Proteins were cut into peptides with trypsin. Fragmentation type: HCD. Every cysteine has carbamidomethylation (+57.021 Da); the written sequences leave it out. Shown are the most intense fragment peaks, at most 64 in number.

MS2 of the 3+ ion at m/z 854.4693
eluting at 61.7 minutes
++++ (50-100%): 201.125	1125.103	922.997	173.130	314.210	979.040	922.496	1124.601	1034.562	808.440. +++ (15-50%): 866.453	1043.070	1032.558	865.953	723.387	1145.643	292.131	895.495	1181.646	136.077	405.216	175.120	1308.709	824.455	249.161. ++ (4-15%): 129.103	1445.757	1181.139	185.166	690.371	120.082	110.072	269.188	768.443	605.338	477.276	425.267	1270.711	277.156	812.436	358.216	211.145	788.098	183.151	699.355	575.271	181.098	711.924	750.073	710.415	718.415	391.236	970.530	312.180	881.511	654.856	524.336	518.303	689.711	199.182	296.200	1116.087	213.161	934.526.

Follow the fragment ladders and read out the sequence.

Given a precursor m/z of 854.4693 and a charge of 3+, the neutral mass equals 2560.386 Da.

y series from the C-terminal end, starting value H2O + H+ (19.018):
y1 175.120: +156.102 = R
y2 312.180: +137.060 = H
y3 425.267: +113.087 = L/I
y4 524.336: +99.069 = V
y5 710.415: +186.079 = W
y6 824.455: +114.040 = N
y7 895.495: +71.040 = A
y8 1032.558: +137.063 = H
y9 1145.643: +113.085 = L/I
y10 1308.709: +163.066 = Y
y11 1445.757: +137.048 = H
MH+ - last y ion: 1115.64 = a gap (residues unknown)

Reading the b ions from the N-terminus, with a proton (1.007) as the start:
b2 201.125: +200.118 = tentatively L/I + S, or T + V, order unknown
b3 314.210: +113.085 = L/I
b4 477.276: +163.066 = Y
b5 605.338: +128.062 = Q
b6 718.415: +113.077 = L/I

Between the cleavages of b 718.415 and y 1445.757, by the precursor mass: 398.23 = a gap (residues unknown)

What the steps support is (200.118 Da)LYQL(398.23 Da)HYLHANWVLHR; they leave the rest open. L stands for leucine or isoleucine, which have the same mass.

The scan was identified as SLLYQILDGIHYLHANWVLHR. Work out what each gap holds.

200.118 = SL (calculated 200.116)
398.23 = LDGI (calculated 398.217)
The peptide's calculated mass is 2560.370 Da.

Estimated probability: 0.99
Annotated peaks:
110.072,immonium H
136.077,immonium Y
173.130,a2
175.120,y1
185.166,int(VL-CO)
201.125,b2
213.161,int(VL)
249.161,int(LY-CO)
277.156,int(LY)
292.131,int(YQ)
296.200,b3-H2O
312.180,y2
314.210,b3
405.216,int(LYQ)
425.267,y3
477.276,b4
518.303,int(LLYQ)
524.336,y4
605.338,b5
654.856,y10^2
710.415,y5
718.415,b6
723.387,y11^2
750.073,y18^3
808.440,y13^2
824.455,y6
865.953,y14^2
866.453,y14^2 13C
895.495,y7
922.496,y15^2
922.997,y15^2 13C
970.530,y16-NH3^2
979.040,y16^2
1032.558,y8
1034.562,y17-NH3^2
1043.070,y17^2
1116.087,y18-NH3^2
1124.601,y18^2
1125.103,y18^2 13C
1145.643,y9
1181.139,y19^2
1181.646,y19^2 13C
1308.709,y10
1445.757,y11